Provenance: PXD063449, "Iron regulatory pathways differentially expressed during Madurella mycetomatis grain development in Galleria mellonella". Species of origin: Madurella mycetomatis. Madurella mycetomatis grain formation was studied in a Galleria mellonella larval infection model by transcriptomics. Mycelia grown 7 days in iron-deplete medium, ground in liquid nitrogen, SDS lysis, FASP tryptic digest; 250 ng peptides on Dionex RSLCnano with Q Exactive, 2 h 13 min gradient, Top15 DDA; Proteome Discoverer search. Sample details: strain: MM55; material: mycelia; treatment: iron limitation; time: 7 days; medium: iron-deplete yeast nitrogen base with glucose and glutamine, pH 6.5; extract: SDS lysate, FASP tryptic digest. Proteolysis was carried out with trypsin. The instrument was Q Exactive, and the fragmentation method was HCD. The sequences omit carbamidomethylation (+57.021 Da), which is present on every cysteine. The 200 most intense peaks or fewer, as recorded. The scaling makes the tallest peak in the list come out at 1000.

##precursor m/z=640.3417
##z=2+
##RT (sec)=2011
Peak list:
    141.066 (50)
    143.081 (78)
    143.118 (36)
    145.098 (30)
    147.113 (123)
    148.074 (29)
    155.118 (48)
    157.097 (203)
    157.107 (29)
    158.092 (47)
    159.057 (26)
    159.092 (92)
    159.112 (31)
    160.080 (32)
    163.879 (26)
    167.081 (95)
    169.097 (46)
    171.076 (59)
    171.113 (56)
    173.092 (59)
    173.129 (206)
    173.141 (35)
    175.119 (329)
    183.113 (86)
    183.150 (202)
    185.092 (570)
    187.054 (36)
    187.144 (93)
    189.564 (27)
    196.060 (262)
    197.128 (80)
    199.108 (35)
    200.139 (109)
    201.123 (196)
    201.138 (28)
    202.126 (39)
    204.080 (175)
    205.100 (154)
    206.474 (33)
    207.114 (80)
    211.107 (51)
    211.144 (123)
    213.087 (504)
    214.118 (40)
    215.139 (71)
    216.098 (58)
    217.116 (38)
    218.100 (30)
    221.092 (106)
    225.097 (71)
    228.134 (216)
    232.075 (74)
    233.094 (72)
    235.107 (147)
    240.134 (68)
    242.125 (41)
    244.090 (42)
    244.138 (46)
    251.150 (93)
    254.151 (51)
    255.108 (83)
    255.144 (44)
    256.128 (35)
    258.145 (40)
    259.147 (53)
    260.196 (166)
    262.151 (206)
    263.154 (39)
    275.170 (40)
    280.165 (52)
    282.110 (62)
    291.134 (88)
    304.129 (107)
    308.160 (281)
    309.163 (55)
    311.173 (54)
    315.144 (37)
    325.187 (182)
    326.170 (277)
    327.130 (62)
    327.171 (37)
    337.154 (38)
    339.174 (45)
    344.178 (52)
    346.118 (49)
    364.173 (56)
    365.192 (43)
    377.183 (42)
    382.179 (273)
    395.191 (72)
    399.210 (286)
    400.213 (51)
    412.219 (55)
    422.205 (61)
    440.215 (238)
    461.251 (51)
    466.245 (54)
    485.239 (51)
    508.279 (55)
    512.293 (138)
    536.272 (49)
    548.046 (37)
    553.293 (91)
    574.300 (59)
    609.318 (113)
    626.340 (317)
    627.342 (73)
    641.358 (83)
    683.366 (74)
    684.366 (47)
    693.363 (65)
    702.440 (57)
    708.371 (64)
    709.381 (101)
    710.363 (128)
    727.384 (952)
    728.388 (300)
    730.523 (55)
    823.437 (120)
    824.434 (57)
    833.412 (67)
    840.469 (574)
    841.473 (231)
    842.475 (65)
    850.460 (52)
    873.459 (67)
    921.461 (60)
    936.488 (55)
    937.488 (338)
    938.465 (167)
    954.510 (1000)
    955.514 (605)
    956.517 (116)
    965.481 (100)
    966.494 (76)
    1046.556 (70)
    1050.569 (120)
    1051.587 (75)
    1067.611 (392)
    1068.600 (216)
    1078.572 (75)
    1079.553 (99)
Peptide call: DPLNLTNLHSR
Estimated probability: 0.99
Mods: none
Elemental formula: C54H90N18O18
Theoretical neutral mass: 1278.6680 Da
Explained intensity: 59%
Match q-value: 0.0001
Protein: Ribosomal eL28/Mak16 domain-containing protein (MMYC01_208763, A0A175VNZ2)
Protein positions: 32-42
Taxon: Madurella mycetomatis
Stretches of unproven order: D1-P2
Explained peaks: y1-H2O (157.11) | y1-NH3 (158.09) | y1 (175.12) | internal-PL-CO (183.15) | a2 (185.09) | internal-LT-CO (187.14) | internal-LT-H2O (197.13) | internal-LN-CO (200.14) | internal-PL (211.14) | b2 (213.09) | internal-LT (215.14) | internal-TN (216.10) | internal-HS (225.10) | internal-LN (228.13) | y2-H2O (244.14) | internal-LH (251.15) | y2 (262.15) | y2 13C (263.15) | b3-H2O (308.16) | b3-H2O 13C (309.16) | internal-PLN (325.19) | b3 (326.17) | b3 13C (327.17) | internal-NLH (365.19) | y3-NH3 (382.18) | y3 (399.21) | y3 13C (400.21) | a4 (412.22) | b4-H2O (422.21) | b4 (440.22) | y4 (512.29) | b5-NH3 (536.27) | b5 (553.29) | y5 (626.34) | y5 13C (627.34) | y6-NH3 (710.36) | y6 (727.38) | y6 13C (728.39) | y7-NH3 (823.44) | y7-NH3 13C (824.43) | y7 (840.47) | y7 13C (841.47) | y7 13C2 (842.48) | y8-NH3 (937.49) | y8 (954.51) | y8 13C (955.51) | y8 13C2 (956.52) | y9-NH3 (1050.57)